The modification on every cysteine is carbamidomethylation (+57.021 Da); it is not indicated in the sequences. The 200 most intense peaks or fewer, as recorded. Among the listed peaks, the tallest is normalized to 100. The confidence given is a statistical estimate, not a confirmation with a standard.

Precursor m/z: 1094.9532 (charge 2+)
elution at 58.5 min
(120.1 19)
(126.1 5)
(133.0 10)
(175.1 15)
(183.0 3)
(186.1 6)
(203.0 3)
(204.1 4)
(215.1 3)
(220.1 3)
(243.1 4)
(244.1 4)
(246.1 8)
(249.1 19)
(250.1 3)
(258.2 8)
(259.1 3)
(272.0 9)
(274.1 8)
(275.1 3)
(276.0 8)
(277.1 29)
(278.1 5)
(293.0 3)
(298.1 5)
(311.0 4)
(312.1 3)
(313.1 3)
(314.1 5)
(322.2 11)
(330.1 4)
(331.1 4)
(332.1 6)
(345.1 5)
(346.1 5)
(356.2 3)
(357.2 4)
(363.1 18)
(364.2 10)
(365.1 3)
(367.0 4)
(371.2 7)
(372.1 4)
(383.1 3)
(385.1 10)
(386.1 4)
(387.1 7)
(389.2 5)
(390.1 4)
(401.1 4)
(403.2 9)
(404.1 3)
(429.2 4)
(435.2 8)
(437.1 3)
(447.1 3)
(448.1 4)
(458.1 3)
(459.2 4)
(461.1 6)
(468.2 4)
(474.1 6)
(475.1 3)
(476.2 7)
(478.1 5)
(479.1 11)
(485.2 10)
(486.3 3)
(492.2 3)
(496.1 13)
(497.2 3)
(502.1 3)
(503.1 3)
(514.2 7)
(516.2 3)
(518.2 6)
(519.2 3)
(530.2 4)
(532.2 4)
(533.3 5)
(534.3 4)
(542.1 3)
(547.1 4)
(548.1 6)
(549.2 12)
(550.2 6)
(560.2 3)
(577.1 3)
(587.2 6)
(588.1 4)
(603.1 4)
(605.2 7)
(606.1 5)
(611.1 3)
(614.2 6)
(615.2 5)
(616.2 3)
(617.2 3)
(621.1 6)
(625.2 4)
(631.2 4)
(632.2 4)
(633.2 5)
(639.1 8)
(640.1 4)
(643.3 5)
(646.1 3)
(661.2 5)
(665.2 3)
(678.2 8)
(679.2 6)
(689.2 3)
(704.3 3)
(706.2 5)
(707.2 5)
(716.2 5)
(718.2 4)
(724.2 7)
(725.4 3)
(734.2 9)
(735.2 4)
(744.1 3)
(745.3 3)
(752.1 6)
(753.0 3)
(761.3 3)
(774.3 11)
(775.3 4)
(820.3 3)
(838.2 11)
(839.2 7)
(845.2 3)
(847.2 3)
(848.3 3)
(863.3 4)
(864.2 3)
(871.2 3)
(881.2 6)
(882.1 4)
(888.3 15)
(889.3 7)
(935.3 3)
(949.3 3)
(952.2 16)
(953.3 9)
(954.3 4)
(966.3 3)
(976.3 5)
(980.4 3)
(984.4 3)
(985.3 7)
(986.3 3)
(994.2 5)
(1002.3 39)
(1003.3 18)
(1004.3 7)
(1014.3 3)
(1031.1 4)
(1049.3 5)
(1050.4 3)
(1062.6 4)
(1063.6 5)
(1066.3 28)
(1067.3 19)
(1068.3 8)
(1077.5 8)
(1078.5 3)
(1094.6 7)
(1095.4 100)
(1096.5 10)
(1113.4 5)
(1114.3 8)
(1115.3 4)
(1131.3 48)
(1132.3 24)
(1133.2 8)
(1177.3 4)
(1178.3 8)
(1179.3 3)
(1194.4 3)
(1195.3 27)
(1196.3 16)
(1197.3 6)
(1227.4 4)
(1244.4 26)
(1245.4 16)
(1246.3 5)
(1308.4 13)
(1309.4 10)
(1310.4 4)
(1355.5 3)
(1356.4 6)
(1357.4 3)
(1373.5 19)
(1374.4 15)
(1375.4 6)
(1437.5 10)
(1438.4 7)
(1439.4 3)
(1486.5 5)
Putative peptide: FESDCIELENNCENLM(ox)R [high]
Mods: oxidation on M16
Formula: C87H137N25O35S3
Precursor neutral mass: 2187.892 Da
Stretches of unproven order: F1-E2, S3-D4
Identified fragments: 175.1 -> y1; 322.2 -> y2; 435.2 -> y3; 549.2 -> y4; 678.2 -> y5; 838.2 -> y6; 952.2 -> y7; 1066.3 -> y8; 1195.3 -> y9; 1308.4 -> y10; 1437.5 -> y11; 277.1 -> b2; 479.1 -> b4; 639.1 -> b5; 752.1 -> b6; 881.2 -> b7; 994.2 -> b8; 532.2 -> y4-NH3; 820.3 -> y6-H2O; 935.3 -> y7-NH3; 1049.3 -> y8-NH3; 1178.3 -> y9-NH3; 346.1 -> b3-H2O; 461.1 -> b4-H2O; 621.1 -> b5-H2O; 734.2 -> b6-H2O; 863.3 -> b7-H2O; 976.3 -> b8-H2O; 249.1 -> a2; 611.1 -> a5; 724.2 -> a6; 966.3 -> a8; 640.1 -> b5 iso1; 735.2 -> b6-H2O iso1; 753.0 -> b6 iso1; 839.2 -> y6 iso1; 864.2 -> b7-H2O iso1; 882.1 -> b7 iso1; 953.3 -> y7 iso1; 1050.4 -> y8-NH3 iso1; 1067.3 -> y8 iso1; 1179.3 -> y9-NH3 iso1; 1196.3 -> y9 iso1; 1309.4 -> y10 iso1; 1438.4 -> y11 iso1

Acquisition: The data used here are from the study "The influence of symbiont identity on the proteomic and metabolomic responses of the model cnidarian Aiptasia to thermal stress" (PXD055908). The sample derives from Exaiptasia diaphana. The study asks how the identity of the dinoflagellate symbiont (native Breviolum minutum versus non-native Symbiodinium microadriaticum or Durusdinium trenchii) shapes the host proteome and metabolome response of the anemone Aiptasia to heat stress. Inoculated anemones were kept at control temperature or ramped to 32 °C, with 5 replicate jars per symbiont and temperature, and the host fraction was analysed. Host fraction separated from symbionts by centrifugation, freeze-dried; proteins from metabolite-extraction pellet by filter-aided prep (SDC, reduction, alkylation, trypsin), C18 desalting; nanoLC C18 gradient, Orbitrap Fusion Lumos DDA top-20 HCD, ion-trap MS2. Sample conditions: material: host tissue fraction (symbionts removed). The protease used was trypsin. Acquisition: HCD on Orbitrap Fusion Lumos. The fragment scans are low resolution (about ±0.5 m/z).